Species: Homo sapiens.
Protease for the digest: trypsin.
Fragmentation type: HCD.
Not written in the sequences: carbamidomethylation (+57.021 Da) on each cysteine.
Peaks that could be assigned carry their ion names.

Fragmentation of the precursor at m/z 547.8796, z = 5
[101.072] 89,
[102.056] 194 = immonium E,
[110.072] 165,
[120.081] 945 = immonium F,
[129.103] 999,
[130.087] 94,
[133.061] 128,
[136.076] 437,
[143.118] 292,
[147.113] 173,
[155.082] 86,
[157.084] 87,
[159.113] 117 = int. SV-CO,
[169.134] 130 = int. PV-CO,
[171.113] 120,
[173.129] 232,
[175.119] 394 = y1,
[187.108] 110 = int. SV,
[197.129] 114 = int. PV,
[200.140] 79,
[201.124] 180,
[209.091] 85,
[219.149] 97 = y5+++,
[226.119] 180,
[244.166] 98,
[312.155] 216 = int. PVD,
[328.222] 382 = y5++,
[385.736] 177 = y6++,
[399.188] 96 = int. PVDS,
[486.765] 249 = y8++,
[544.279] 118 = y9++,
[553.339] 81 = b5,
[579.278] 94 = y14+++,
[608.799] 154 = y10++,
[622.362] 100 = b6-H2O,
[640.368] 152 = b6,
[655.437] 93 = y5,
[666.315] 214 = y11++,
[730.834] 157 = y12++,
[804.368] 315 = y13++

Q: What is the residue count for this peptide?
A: The peptide is 23 residues long.

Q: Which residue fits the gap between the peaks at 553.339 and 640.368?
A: Gap: 87.029 | Match: serine (S) | Residue mass: 87.032

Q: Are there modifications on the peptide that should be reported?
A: The answer is no.

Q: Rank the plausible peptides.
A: KLPVDSVFNKFEDEDSDDVPRKR - 0.99

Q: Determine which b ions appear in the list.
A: b5 and b6.

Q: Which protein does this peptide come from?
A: RNA-binding protein 25 (RBM25, P49756), residues 688 to 710.

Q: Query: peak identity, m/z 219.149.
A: The peak at m/z 219.149 belongs to y5+++, i.e. the last 5 residues (VPRKR), charge 3+.